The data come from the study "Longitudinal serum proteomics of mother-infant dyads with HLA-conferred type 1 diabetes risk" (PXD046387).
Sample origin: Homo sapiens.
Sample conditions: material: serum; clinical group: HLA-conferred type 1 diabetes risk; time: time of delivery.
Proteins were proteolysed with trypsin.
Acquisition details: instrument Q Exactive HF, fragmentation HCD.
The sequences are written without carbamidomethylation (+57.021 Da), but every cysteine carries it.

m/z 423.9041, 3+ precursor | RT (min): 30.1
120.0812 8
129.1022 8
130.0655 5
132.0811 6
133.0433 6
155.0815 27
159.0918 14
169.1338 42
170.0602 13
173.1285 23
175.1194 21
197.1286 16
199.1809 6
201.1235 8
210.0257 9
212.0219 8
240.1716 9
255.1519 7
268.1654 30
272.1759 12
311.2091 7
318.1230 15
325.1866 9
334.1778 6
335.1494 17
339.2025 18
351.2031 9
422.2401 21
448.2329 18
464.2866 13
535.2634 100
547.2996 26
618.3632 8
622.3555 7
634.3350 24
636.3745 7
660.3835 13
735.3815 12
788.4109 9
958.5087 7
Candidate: PVPGLATVSLCR (prob. 0.99)
PTMs: only the fixed ones
Calculated mass: 1268.6911 Da
Cleavages seen: 9 of 11
Protein's organism: Homo sapiens
Order not shown by the fragments: P1-V2, P3-G4
Fragment annotation:
133.0433 → immonium C(cam)
155.0815 → internal PG
169.1338 → a2
173.1285 → internal TV-CO
175.1194 → y1
197.1286 → b2
201.1235 → internal TV
268.1654 → internal PGL
318.1230 → y2-NH3
335.1494 → y2
339.2025 → internal PGLA
351.2031 → b4
448.2329 → y3
464.2866 → b5
535.2634 → y4
618.3632 → b7-H2O
634.3350 → y5
636.3745 → b7
735.3815 → y6
788.4109 → y7-H2O
958.5087 → y9-H2O